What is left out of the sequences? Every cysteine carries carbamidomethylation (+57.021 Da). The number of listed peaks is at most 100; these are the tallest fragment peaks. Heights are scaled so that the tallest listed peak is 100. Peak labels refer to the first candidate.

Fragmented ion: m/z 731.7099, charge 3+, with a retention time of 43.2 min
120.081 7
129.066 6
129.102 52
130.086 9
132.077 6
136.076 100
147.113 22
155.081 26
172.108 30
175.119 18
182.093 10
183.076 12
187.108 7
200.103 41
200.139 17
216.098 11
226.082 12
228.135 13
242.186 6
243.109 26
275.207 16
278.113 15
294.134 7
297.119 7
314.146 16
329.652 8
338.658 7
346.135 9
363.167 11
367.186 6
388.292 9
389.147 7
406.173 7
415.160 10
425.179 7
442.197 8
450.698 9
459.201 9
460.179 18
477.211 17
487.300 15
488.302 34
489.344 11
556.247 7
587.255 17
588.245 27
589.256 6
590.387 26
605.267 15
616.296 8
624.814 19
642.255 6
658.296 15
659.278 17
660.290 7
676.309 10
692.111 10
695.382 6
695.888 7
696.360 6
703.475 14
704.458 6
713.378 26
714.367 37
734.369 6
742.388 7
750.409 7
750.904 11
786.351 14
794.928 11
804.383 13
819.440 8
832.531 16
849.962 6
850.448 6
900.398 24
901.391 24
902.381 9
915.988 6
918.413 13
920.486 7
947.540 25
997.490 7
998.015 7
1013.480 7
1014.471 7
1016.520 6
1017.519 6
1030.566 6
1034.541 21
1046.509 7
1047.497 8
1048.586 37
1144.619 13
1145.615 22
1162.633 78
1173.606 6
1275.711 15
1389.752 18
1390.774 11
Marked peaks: -
Hits: no confident match
Precursor neutral mass: 2192.108 Da

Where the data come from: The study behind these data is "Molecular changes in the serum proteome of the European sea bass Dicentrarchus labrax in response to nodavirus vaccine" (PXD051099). The sample was obtained from Dicentrarchus labrax. The peptides come from proteins digested with trypsin. Acquisition was done on Orbitrap Exploris 480.